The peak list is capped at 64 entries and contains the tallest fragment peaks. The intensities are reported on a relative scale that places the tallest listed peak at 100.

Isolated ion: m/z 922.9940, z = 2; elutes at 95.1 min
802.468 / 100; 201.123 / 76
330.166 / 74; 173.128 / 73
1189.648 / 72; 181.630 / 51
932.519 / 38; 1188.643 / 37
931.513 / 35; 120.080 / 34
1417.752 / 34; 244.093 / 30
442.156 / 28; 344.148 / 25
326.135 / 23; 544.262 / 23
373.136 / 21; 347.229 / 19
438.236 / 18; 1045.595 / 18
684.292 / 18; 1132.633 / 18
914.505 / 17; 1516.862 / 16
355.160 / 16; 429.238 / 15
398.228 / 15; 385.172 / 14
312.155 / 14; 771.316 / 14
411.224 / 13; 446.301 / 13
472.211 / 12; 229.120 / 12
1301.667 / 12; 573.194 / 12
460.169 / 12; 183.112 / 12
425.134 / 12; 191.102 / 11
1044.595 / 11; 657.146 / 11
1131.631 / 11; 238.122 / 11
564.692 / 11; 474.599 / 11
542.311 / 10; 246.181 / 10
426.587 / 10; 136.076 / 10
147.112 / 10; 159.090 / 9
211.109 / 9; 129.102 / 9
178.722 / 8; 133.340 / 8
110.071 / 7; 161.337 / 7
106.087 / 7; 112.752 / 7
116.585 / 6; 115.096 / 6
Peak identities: y1 +K = 147.112, y2 +V = 246.181, y3 +T = 347.229, y4 +V = 446.301, y8 = 802.468, y9 +E = 931.513, y10 +I = 1044.595, y11 +S = 1131.631, y12 +G = 1188.643, b2 +SL = 201.123, b3 +E = 330.166, b4 +V = 429.238, b5 +D = 544.262, y1-H2O = 129.102, b2-H2O = 183.112, b3-H2O = 312.155, b4-H2O = 411.224, a2 = 173.128, int EV-H2O = 211.109, int EV = 229.120, int EVD-H2O = 326.135, int EVD = 344.148, int EPGT = 385.172, y9 13C = 932.519
Peptide: SLEVDLGSIEPGTTVTVK
Estimated probability: 0.99
Modifications: none
Precursor mass error: -2.4 ppm
Bonds covered: 13 of 17
Cleavage: one end was not made by the enzyme
Order not shown by the fragments: S1-L2, P11-T14

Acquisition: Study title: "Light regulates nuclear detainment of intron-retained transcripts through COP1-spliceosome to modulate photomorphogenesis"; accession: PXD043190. Sample species: Arabidopsis thaliana. Experimental condition: genotype: DCS2 overexpression (YFP tag); treatment: immunoprecipitation bait DCS2 (YFP tag). Enzyme: trypsin. Measured on Orbitrap Fusion (HCD).